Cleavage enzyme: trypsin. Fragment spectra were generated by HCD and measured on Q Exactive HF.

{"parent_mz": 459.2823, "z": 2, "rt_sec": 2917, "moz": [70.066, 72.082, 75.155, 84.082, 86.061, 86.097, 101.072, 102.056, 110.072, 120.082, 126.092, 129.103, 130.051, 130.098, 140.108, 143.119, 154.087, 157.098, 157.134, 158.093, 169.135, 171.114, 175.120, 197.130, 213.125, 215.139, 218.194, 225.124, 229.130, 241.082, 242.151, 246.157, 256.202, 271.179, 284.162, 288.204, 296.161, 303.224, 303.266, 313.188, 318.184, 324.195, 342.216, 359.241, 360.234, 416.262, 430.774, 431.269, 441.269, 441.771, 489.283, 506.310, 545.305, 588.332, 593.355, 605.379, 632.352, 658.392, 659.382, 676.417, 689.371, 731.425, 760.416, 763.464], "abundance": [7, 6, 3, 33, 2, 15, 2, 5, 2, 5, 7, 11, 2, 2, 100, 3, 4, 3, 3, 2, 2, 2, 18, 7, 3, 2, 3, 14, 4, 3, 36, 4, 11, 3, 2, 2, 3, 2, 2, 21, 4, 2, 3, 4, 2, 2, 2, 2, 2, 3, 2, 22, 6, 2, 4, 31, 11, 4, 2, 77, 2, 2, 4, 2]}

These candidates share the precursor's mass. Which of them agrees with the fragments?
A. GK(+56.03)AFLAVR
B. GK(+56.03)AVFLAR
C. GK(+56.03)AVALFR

Answer: B, GK(+56.03)AVFLAR. Series b and y, matched ions: 6 for A, 9 for B and 7 for C.

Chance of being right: 90%
Annotation: 72.082 (immonium V) | 86.097 (immonium L/I) | 120.082 (immonium F) | 143.119 (int. AV-CO) | 158.093 (y1-NH3) | 171.114 (int. AV) | 175.120 (y1) | 225.124 (b2-NH3) | 229.130 (y2-NH3) | 242.151 (b2) | 246.157 (y2) | 296.161 (b3-NH3) | 313.188 (b3) | 318.184 (int. AVF) | 342.216 (y3-NH3) | 359.241 (y3) | 430.774 (y7++) | 431.269 (int. AVFL) | 489.283 (y4-NH3) | 506.310 (y4) | 605.379 (y5) | 676.417 (y6)